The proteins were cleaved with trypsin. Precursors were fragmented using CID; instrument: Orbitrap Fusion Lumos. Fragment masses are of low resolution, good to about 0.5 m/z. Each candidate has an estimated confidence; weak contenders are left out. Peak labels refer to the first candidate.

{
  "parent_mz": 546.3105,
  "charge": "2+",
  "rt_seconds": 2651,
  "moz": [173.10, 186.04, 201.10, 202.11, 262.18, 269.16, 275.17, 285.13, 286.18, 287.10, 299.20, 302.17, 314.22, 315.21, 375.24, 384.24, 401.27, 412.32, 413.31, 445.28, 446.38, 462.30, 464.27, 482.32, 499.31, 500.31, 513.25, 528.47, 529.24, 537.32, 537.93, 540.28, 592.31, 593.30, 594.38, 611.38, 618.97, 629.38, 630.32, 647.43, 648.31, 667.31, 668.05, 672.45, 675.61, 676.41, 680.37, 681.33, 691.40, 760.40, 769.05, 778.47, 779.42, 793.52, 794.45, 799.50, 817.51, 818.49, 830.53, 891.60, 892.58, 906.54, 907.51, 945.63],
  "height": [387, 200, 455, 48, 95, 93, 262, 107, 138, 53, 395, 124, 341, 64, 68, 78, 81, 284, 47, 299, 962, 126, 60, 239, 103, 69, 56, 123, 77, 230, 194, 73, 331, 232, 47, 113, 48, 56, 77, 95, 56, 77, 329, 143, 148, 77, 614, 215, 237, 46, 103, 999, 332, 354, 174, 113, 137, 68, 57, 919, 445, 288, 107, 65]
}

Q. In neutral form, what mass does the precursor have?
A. The value is 1090.606 Da, the product of (m/z − 1.00728) and 2.

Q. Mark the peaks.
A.
a2	173.10
b2	201.10
y3	275.17
a3	286.18
b3	314.22
b4-NH3	384.24
b4	401.27
y5	445.28
y9++	446.38
b5-H2O	482.32
b5	500.31
parent-H2O++	537.32
y6	592.31
b6-H2O	629.38
b6-NH3	630.32
b6	647.43
y7	691.40
y8-H2O	760.40
y8	778.47
y8 M+1	779.42
b8-H2O	799.50
b8	817.51
b8 M+1	818.49
y9	891.60
y9 M+1	892.58
b10	945.63

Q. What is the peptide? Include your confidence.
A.
1. SILSVM[Oxidation]GLGAK	high, 99%

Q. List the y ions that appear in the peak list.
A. y3, y5, y6, y7, y8 and y9.

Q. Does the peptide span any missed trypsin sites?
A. None present.

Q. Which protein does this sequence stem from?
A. Phosphocarrier protein HPr (L860_09585, A0A9X5LTP6), residues 47 to 57; the same sequence is also encoded elsewhere (other genes: 1).